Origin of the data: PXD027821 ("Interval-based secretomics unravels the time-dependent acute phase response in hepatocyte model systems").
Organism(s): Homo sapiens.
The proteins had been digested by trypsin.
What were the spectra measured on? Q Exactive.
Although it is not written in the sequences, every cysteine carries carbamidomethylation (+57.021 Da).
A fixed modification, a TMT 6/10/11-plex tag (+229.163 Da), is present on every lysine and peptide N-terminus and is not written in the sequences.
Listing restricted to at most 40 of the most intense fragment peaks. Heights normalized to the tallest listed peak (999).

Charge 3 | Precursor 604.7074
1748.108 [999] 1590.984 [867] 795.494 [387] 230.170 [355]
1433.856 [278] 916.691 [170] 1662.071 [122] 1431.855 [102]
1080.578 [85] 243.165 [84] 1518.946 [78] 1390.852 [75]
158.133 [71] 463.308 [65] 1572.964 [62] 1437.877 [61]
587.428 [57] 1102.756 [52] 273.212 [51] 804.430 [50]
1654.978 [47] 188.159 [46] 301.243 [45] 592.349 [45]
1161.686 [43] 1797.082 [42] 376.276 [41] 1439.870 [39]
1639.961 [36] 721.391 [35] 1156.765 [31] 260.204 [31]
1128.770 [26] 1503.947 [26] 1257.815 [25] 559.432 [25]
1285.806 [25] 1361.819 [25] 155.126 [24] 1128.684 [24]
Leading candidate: KKM[Oxidation]EESK
Estimated probability: 0.90
Mods: oxidation on M3
Molecular formula: C68[13C]16H146N14[15N]4O22S
Calculated monoisotopic mass: 1811.0998 Da
Precursor mass error: +0.3 ppm
Backbone bonds with an ion: 5 of 6
Order not fixed by the main ion series: K2-M3
Peak annotations:
1748.108 [999] [?] 1590.984 [867] [?] 795.494 [387] [?] 230.170 [355] [intact tag]
1433.856 [278] [?] 916.691 [170] [a2] 1662.071 [122] [?] 1431.855 [102] [?]
1080.578 [85] [?] 243.165 [84] [?] 1518.946 [78] [?] 1390.852 [75] [?]
158.133 [71] [?] 463.308 [65] [y2] 1572.964 [62] [?] 1437.877 [61] [?]
587.428 [57] [b1] 1102.756 [52] [?] 273.212 [51] [?] 804.430 [50] [y5-CH4SO]
1654.978 [47] [?] 188.159 [46] [?] 301.243 [45] [?] 592.349 [45] [y3]
1161.686 [43] [y6-CH4SO] 1797.082 [42] [?] 376.276 [41] [y1] 1439.870 [39] [?]
1639.961 [36] [?] 721.391 [35] [y4] 1156.765 [31] [b4-CH4SO] 260.204 [31] [?]
1128.770 [26] [?] 1503.947 [26] [?] 1257.815 [25] [?] 559.432 [25] [a1]
1285.806 [25] [b5-CH4SO] 1361.819 [25] [?] 155.126 [24] [?] 1128.684 [24] [?]